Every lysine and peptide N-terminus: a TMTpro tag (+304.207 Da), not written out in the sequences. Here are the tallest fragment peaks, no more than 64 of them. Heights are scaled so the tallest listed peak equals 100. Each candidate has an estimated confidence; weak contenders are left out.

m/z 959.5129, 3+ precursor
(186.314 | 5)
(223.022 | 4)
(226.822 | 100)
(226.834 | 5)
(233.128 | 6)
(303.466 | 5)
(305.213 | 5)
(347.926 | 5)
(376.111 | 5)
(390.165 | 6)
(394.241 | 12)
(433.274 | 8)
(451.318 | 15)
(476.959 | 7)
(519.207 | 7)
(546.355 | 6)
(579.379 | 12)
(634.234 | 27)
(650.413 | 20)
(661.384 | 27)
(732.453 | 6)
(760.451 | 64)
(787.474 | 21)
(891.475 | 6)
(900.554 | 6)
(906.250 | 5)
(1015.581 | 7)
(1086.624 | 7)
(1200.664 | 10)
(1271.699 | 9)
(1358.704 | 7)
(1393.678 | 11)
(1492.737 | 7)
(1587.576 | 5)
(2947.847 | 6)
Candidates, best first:
  QLDVPYEEDVIANADIHAQK (99%)
PTMs: only the fixed ones
Molecular formula: C115[13C]14H204N28[15N]4O41
Backbone bonds with an ion: 15 of 19
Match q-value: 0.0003
Source protein: cytochrome-c oxidase (fixN, Q6MK05)
Location: 647-666
Precursor neutral mass: 2875.517 Da
Explained peaks: cleaved tag (305.213), PYE internal (390.165), y4++ (394.241), b1 (433.274), y1 (451.318), PYEE internal (519.207), b2 (546.355), y2 (579.379), PYEED internal (634.234), y3 (650.413), b3 (661.384), a4 (732.453), b4 (760.451), y4 (787.474), y5 (900.554), y6 (1015.581), y7 (1086.624), y8 (1200.664), y9 (1271.699), b9 (1393.678), b10 (1492.737)

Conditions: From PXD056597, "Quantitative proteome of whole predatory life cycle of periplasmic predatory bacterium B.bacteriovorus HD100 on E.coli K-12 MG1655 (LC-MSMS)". Species of origin: Bdellovibrio bacteriovorus HD100. Conditions of this sample: strain: HD100 and K-12 MG1655; material: cell pellet; genotype: wild type; medium: Ca/HEPES buffer. Proteins were cut into peptides with trypsin. Data acquired on Orbitrap Fusion Lumos.